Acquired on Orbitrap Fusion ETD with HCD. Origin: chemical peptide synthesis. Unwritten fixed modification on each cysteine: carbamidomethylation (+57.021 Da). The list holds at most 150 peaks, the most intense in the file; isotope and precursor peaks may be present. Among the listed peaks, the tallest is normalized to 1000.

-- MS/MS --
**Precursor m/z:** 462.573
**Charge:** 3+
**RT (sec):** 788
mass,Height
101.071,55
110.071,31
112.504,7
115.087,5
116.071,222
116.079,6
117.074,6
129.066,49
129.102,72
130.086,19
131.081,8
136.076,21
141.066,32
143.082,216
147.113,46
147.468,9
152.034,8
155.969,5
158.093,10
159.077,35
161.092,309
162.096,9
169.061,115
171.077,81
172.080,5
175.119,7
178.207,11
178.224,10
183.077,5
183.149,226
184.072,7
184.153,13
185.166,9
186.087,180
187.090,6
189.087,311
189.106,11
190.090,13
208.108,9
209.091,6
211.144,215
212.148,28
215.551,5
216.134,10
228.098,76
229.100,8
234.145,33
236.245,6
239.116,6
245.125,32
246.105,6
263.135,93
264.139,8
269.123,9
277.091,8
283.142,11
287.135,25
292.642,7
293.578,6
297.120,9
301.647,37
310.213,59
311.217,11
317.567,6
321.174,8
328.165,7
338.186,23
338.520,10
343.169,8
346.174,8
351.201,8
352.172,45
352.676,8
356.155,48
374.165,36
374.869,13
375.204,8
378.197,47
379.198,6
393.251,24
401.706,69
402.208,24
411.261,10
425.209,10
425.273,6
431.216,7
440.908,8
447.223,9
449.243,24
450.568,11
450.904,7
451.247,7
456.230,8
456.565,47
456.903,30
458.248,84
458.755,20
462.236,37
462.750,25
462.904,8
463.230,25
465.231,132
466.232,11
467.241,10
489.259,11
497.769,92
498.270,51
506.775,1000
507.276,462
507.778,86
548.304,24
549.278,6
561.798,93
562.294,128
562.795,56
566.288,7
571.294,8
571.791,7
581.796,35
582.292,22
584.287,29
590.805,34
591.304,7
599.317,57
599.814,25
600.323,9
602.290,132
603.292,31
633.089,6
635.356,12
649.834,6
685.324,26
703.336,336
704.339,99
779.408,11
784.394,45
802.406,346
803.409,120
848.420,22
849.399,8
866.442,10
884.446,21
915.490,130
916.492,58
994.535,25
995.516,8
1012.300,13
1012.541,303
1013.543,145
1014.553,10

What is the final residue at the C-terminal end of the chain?
Lysine, i.e. K.

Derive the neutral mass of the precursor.
Evaluating 3 × (m/z − 1.00728) gives 1384.697 Da.

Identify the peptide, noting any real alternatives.
  STGQPLVTHSGSSK	firm, 99%

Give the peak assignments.
101.07 = immonium Q; 110.07 = immonium H; 129.10 = y1-H2O; 130.09 = y1-NH3; 131.08 = internal-TG-CO; 141.07 = internal-TG-H2O; 147.11 = y1; 158.09 = internal-GQ-CO; 159.08 = internal-TG; 161.09 = y3²⁺; 171.08 = b2-H2O; 172.08 = b2-H2O iso1; 183.15 = internal-PL-CO; 184.15 = internal-PL-CO iso1; 186.09 = internal-GQ; 187.09 = internal-GQ iso1; 189.09 = b2; 190.09 = b2 iso1; 211.14 = internal-PL; 212.15 = internal-PL iso1; 216.13 = y2-H2O; 228.10 = b3-H2O; 229.10 = b3-H2O iso1; 234.15 = y2; 239.12 = internal-TH; 246.11 = b3; 269.12 = internal-TGQ-H2O; 283.14 = internal-GQP; 287.14 = internal-TGQ; 292.64 = y6-H2O²⁺; 301.65 = y6²⁺; 310.21 = internal-PLV; 311.22 = internal-PLV iso1; 321.17 = y3; 338.19 = internal-VTH; 343.17 = y7-H2O²⁺; 346.17 = a4; 352.17 = y7²⁺; 352.68 = y7²⁺ iso1; 356.16 = b4-H2O; 374.17 = b4; 378.20 = y4; 379.20 = y4 iso1; 401.71 = y8²⁺; 402.21 = y8²⁺ iso1; 411.26 = internal-PLVT; 425.21 = internal-VTHS; 447.22 = y5-H2O; 449.24 = y9-H2O²⁺; 456.57 = prec-H2O³⁺; 456.90 = prec-H2O³⁺ iso1; 458.25 = y9²⁺; 458.76 = y9²⁺ iso1; 465.23 = y5; 466.23 = y5 iso1; 497.77 = y10-H2O²⁺; 498.27 = y10-H2O²⁺ iso1; 506.78 = y10²⁺; 507.28 = y10²⁺ iso1; 507.78 = y10²⁺ iso2; 561.80 = y11-H2O²⁺; 562.29 = y11-NH3²⁺; 562.80 = y11-NH3²⁺ iso1; 566.29 = b6-H2O; 590.81 = y12-NH3²⁺; 591.30 = y12-NH3²⁺ iso1; 599.32 = y12²⁺; 599.81 = y12²⁺ iso1; 600.32 = y12²⁺ iso2; 602.29 = y6; 603.29 = y6 iso1; 635.36 = internal-PLVTHS; 649.83 = y13²⁺; 685.32 = y7-H2O; 703.34 = y7; 704.34 = y7 iso1; 802.41 = y8; 803.41 = y8 iso1; 915.49 = y9; 916.49 = y9 iso1; 994.54 = y10-H2O; 995.52 = y10-NH3; 1012.54 = y10; 1013.54 = y10 iso1; 1014.55 = y10 iso2